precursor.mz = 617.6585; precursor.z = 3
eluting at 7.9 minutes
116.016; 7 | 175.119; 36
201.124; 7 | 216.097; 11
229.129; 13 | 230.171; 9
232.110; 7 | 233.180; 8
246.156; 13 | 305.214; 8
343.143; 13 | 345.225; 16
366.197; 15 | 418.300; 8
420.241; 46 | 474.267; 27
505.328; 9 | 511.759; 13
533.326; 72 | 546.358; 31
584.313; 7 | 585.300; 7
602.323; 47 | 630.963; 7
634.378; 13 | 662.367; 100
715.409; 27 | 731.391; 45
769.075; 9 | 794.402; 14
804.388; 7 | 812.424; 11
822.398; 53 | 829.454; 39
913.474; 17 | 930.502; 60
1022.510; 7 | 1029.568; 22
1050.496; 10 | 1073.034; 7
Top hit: (tmtpro)-DLEC(cam)VTNLQEVAR
Confidence in the match: firm
Modifications: a TMTpro tag on the N-terminus and carbamidomethylation on C4
Explained intensity: 79%
Taxon: Homo sapiens
Observed mass: 1849.954 Da
Residues the ladder does not order: none
Peak identities: 175.119: y(1) | 246.156: y(2) | 345.225: y(3) | 474.267: y(4) | 602.323: y(5) | 715.409: y(6) | 829.454: y(7) | 930.502: y(8) | 1029.568: y(9) | 420.241: b(1) | 533.326: b(2) | 662.367: b(3) | 822.398: b(4) | 1022.510: b(6) | 229.129: y(2)-NH3 | 584.313: y(5)-H2O | 585.300: y(5)-NH3 | 812.424: y(7)-NH3 | 913.474: y(8)-NH3 | 804.388: b(4)-H2O | 505.328: a(2) | 634.378: a(3) | 794.402: a(4) | 201.124: int(VT) | 216.097: int(TN) | 305.214: cleaved tag

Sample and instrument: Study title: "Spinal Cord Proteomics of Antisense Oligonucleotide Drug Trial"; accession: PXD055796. The sample is from Homo sapiens. Sample details: run type: fraction series; material: spinal cord tissue; extract: high-pH reversed-phase peptide fraction; fraction: 58. The protease used was trypsin. Instrument: Orbitrap Astral (fragmentation by HCD).